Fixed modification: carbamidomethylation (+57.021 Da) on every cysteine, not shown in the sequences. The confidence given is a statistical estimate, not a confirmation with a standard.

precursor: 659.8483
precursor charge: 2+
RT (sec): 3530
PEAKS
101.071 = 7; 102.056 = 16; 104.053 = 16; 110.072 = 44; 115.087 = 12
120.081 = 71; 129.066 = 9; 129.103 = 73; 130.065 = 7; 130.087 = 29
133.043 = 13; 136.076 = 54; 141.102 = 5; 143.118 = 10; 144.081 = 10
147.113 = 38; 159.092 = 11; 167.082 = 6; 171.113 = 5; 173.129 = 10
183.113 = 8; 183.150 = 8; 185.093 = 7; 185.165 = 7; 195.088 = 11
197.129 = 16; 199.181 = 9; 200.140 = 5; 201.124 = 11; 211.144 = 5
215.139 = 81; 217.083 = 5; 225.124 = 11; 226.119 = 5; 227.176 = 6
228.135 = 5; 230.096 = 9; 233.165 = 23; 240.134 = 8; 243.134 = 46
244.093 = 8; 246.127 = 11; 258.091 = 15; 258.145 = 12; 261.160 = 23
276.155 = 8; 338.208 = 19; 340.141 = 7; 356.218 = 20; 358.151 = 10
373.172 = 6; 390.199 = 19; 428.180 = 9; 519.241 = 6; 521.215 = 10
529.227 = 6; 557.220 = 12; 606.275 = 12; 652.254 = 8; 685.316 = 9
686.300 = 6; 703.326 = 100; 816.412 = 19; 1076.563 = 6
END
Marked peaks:
| m/z | ion |
|---|---|
| 147.113 | y1 +K |
| 276.155 | y2 +E |
| 390.199 | y3 +N |
| 519.241 | y4 +E |
| 606.275 | y5 +S |
| 703.326 | y6 +P |
| 816.412 | y7 +I |
| 1076.563 | y9 +LF |
| 243.134 | b2 +EI |
| 356.218 | b3 +L |
| 129.103 | y1-H2O |
| 130.087 | y1-NH3 |
| 258.145 | y2-H2O |
| 373.172 | y3-NH3 |
| 685.316 | y6-H2O |
| 686.300 | y6-NH3 |
| 225.124 | b2-H2O |
| 338.208 | b3-H2O |
| 102.056 | a1 |
| 215.139 | a2 |
| 167.082 | internal PS-H2O |
| 183.150 | internal IP-CO |
| 185.093 | internal PS |
| 199.181 | internal IL-CO |
| 211.144 | internal IP |
| 217.083 | internal SE |
| 227.176 | internal IL |
| 233.165 | internal LF-CO |
| 244.093 | internal EN |
| 261.160 | internal LF |
| 428.180 | internal PSEN |
| 557.220 | internal PSENE |
| 120.081 | imm(F) |
Candidate peptides:
- EILFIPSENEK (very strong, 99%)
Theoretical neutral mass: 1317.6816 Da | Share of listed intensity explained: 67% | Source protein: Peptide-N(4)-(N-acetyl-beta-glucosaminyl)asparagine amidase (Ngly1, Q9JI78) | Neutral mass: 1317.682 Da | Stretches of unproven order: E1-I2

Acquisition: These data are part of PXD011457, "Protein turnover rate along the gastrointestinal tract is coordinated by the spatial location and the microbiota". The sample derives from Mus musculus. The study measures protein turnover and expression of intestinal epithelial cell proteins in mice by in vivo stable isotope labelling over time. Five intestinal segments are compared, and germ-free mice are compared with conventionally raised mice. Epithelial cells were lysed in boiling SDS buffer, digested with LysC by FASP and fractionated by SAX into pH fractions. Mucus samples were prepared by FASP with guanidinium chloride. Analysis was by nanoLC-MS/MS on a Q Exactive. Experimental condition: fraction: SAX fraction pH 3. Fragmentation = HCD.